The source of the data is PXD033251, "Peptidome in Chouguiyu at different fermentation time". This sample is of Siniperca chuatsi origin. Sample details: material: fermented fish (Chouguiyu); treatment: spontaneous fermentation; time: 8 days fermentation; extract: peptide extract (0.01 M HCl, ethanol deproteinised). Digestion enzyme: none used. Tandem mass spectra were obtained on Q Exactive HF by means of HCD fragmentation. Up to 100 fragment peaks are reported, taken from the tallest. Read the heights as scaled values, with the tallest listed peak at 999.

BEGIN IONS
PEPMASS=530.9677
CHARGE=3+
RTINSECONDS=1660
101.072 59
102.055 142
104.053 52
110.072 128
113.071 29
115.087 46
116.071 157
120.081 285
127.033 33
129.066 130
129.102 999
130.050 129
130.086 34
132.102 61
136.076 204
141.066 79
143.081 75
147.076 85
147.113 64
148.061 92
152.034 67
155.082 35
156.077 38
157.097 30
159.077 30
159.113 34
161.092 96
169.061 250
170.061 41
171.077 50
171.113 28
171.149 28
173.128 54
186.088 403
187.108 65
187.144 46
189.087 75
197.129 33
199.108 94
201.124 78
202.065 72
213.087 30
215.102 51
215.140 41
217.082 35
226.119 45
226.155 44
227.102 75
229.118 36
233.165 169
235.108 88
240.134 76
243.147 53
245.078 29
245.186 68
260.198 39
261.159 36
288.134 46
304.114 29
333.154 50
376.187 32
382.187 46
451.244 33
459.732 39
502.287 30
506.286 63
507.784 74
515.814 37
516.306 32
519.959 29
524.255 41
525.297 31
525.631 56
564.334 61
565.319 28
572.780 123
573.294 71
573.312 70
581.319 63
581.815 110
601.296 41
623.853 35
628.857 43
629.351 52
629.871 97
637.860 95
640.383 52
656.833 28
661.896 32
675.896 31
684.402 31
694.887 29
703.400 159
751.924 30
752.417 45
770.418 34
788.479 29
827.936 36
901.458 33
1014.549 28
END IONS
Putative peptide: GQFIDNKKASEKLL
Assignment confidence: very strong
Formula: C71H119N19O22
Error: +2.2 ppm
Backbone bonds with an ion: 7 of 13
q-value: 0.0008
Protein: Slow skeletal muscle myosin heavy chain (F6KPD8)
Location: 735-748
Neutral mass: 1589.881 Da
Residues whose order the peaks leave open: G1-Q2, I4-D5, N6-K7, K8-E11
Annotation:
101.072	Q immonium
102.055	E immonium
120.081	F immonium
132.102	y1
169.061	b2-NH3
186.088	b2
187.144	y3 2+
245.186	y2
333.154	b3
376.187	internal FID
515.814	y9 2+
525.297	precursor-NH3 3+
525.631	precursor-NH3 3+ isotope
564.334	y10-H2O 2+
601.296	b11-NH3 2+
629.871	y11 2+
694.887	y12-NH3 2+
703.400	y12 2+
788.479	y7